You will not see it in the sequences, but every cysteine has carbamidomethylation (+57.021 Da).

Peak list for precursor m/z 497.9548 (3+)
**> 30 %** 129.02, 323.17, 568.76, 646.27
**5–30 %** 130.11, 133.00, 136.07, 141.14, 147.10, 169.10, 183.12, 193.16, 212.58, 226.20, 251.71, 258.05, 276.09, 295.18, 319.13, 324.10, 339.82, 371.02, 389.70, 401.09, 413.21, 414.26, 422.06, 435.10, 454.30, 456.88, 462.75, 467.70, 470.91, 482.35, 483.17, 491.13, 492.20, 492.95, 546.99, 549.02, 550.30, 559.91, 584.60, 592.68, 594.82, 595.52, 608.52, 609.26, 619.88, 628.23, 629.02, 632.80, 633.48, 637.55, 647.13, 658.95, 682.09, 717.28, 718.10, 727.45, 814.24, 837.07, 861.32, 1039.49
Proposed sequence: KVKPPKPAPGTDEK
Confidence in the match: 0.99
Mods: none
Theoretical neutral mass: 1490.8457 Da
Explained intensity: 45%
Backbone bonds with an ion: 10 of 13
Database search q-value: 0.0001
Observed mass: 1490.843 Da
Residues the ladder does not order: K1-V2, P9-G10, T11-D12
Peak identities:
- y1-H2O, 129.02
- y1, 147.10
- y2-H2O, 258.05
- y2, 276.09
- b6++, 339.82
- y4, 492.20
- b5, 550.30
- y11-H2O++, 559.91
- y11++, 568.76
- b12++, 609.26
- y6-H2O, 628.23
- y12++, 632.80
- y6, 646.27
- y6 iso1, 647.13
- y7, 717.28
- y8, 814.24
- y10, 1039.49

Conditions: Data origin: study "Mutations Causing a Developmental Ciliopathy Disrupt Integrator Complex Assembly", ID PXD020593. The study's record names Drosophila melanogaster and Homo sapiens. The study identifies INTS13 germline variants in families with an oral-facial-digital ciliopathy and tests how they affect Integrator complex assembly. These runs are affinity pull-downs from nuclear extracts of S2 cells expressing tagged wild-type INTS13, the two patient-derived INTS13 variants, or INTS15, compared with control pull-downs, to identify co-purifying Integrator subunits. enzyme=trypsin. These spectra were measured on Orbitrap Fusion. Low-resolution MS/MS; allow 0.5 m/z on fragment masses.